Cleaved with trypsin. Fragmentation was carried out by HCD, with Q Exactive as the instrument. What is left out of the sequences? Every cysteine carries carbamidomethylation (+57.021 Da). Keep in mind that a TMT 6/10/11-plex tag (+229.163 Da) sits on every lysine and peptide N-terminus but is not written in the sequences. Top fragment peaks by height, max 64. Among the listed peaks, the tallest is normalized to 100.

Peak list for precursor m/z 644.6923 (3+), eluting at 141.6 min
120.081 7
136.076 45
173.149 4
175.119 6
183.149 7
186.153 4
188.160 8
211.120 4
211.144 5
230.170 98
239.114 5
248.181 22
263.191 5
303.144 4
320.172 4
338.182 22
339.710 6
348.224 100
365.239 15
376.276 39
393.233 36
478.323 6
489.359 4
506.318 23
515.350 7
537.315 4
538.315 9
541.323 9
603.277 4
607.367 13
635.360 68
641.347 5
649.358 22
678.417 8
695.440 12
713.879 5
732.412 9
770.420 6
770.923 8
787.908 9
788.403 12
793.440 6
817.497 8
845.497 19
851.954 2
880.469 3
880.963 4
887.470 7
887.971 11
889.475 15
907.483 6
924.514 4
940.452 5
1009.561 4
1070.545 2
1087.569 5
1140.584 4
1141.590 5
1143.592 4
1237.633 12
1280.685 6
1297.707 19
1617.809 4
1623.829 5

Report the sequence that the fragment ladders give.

For precursor m/z 644.6923 and charge 3+: neutral mass 1931.055 Da.

In the y series, reading runs from the C-terminus and begins at water plus a proton (19.018):
y1 376.276: +357.258 = K(+229.16)
y3 695.440: +319.164 = a gap that could be R + Y
y5 924.514: +229.074 = a gap that could be D + N
y6 1087.569: +163.055 = Y
y8 1297.707: +210.138 = a gap that could be L/I + P
Intact peptide (MH+) less the final y ion: 634.36 = a stretch that the mass alone does not identify

b ladder, starting at 1.007 for a proton, read from the N-terminus:
b1 393.233: +392.226 = Y with the terminal +229.16
b2 506.318: +113.085 = L/I
b3 635.360: +129.042 = E
b4 732.412: +97.052 = P
b5 845.497: +113.085 = L/I
b? 1237.633: +392.136 = a stretch that the mass alone does not identify
Remaining mass between the last b ion and MH+ - H2O: 676.42 = a stretch that the mass alone does not identify

That gives YLEPLY[gap 229.074][gap 319.164]K; these steps do not settle the rest. L = Leu or Ile.

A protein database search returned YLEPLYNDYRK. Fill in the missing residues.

229.074 Da is ND, whose residues add up to 229.070.
319.164 Da is YR, whose residues add up to 319.164.
Total: 1931.056 Da calculated, 1931.055 Da from the precursor.

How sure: 0.99
Annotated peaks:
136.076 Imm-Y
183.149 internal PL-CO
211.144 internal PL
230.170 whole tag
320.172 internal YR
339.710 y3-NH3++
348.224 y3++
365.239 a1
376.276 y1
393.233 b1
478.323 a2
506.318 b2
515.350 y2-NH3
603.277 internal PLYND
607.367 a3
635.360 b3
649.358 y8++
678.417 y3-NH3
695.440 y3
713.879 y9++
732.412 b4
770.420 y10++
770.923 y10++ 13C
793.440 y4-NH3
817.497 a5
845.497 b5
907.483 y5-NH3
924.514 y5
1070.545 y6-NH3
1087.569 y6
1237.633 b8
1280.685 y8-NH3
1297.707 y8